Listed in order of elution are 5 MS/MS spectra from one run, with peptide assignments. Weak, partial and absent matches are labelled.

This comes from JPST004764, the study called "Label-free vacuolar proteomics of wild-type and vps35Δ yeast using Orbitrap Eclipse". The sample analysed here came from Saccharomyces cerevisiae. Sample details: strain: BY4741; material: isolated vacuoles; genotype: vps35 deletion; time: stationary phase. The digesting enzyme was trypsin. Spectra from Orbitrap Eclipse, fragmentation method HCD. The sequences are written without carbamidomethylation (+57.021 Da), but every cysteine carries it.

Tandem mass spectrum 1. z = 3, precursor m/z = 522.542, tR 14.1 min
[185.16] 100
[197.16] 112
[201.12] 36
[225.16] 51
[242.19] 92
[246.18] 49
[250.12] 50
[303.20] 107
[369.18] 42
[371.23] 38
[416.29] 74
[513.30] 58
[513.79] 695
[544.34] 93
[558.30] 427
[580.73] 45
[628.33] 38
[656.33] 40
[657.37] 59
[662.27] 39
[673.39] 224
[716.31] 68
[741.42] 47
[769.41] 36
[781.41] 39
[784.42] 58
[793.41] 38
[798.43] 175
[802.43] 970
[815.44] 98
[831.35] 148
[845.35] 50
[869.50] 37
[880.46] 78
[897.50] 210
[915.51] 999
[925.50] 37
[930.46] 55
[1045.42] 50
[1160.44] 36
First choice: unknown
Part of the spectrum fits: KLEEQLGVK, charge 2, m/z 522.31; its peaks: b2 242.19, y2 246.18, y3 303.20, b3 371.23, y4 416.29, y5 544.34, b5 628.33, y6 673.39, b6 741.42, b7 798.43, y7 802.43, b8 897.50, y8 915.51

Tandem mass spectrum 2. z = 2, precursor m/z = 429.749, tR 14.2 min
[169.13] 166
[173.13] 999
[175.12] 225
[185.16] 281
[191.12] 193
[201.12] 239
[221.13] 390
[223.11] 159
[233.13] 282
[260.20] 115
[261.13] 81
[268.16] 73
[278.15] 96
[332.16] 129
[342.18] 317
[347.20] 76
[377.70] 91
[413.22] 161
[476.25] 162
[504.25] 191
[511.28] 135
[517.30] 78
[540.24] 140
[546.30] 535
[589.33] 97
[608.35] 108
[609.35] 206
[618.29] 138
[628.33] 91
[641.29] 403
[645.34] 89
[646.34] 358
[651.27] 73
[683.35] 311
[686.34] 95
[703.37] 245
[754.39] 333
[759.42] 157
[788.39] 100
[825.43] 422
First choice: VIEEQLK, probability 85% / something else, probability 15%
Share of listed intensity explained: 13%
Backbone bonds with an ion: 4 of 6
Protein: Structural maintenance of chromosomes protein 4 (SMC4, Q12267)
Residues: 1032-1038
Protein's organism: Saccharomyces cerevisiae
Annotated peaks:
y2	260.20
y4	517.30
y5	646.34
y6	759.42
y5-H2O	628.33
a2	185.16

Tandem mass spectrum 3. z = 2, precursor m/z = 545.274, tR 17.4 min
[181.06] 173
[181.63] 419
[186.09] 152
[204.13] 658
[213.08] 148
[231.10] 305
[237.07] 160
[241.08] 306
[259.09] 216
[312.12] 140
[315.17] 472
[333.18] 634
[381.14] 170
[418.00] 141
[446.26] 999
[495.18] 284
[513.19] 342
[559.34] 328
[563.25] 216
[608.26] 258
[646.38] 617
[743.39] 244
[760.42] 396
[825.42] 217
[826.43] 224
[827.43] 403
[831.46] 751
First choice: unidentified

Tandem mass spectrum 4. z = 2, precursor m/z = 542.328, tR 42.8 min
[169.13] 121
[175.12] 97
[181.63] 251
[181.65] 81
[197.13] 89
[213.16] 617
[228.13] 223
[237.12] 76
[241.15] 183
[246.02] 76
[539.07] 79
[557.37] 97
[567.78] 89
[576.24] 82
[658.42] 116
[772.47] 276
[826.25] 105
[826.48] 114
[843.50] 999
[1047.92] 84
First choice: no reliable match

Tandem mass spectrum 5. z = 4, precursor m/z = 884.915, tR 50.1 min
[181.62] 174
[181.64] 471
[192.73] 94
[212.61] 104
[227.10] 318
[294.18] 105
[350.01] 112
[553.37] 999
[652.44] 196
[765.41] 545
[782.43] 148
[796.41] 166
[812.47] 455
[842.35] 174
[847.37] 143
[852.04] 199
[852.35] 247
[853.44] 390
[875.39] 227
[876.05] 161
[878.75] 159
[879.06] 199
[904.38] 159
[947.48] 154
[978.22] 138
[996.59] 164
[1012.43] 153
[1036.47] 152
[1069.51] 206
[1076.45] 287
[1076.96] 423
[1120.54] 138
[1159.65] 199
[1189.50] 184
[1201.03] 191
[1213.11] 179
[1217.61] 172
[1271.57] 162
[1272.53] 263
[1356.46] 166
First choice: unassigned